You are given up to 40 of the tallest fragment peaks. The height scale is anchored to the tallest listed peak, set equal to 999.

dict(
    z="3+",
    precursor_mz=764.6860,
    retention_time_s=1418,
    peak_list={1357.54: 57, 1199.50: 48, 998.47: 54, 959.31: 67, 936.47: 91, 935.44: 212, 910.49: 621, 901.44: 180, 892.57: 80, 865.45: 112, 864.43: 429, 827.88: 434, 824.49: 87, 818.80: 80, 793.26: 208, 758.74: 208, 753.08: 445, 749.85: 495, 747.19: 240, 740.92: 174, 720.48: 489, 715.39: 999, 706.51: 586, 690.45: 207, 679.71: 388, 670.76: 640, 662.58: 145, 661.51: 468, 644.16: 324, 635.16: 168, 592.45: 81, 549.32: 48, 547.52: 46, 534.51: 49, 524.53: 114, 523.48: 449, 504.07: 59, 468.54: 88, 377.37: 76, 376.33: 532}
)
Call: (tmt)-GFDTSSSSSNSAASSS(ph)FK(tmt) (confidence 70%); (tmt)-GFDTSSSSSNSAASS(ph)SFK(tmt) (confidence 20%); (tmt)-GFDTSSSSSNSAAS(ph)SSFK(tmt) (confidence 5%)
Protein: Nuclear pore complex protein Nup153 (NUP153, P49790)
Taxon: Homo sapiens
Precursor neutral mass: 2291.036 Da
Interpreted peaks, assuming the first: {"376.33": "y1", "377.37": "y1 iso1", "468.54": "y6 2+", "504.07": "y7 2+", "523.48": "y2", "524.53": "y2 iso1", "534.51": "b9-H2O 2+", "547.52": "y8 2+", "549.32": "b3", "592.45": "y3-H3PO4", "635.16": "b11-H2O 2+", "644.16": "b11 2+", "679.71": "b12 2+", "690.45": "y3", "824.49": "b6", "864.43": "y5", "865.45": "y5 iso1", "935.44": "y6", "936.47": "y6 iso1", "959.31": "b17 2+", "998.47": "b8", "1199.50": "b10", "1357.54": "b12"}

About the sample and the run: The analysed material came from Homo sapiens. Sample conditions: strain: ALL-5 primary acute lymphoblastic leukemia cells; material: cells (G1 phase, elutriated); health: acute lymphoblastic leukemia; medium: Iscove's Modified Dulbecco's Medium with supplements; extract: phosphopeptide enriched (TiO2 and Fe-NTA). The digesting enzyme was trypsin. What were the spectra measured on? Orbitrap Fusion Lumos. MS2 resolution: low (0.5 m/z tolerance).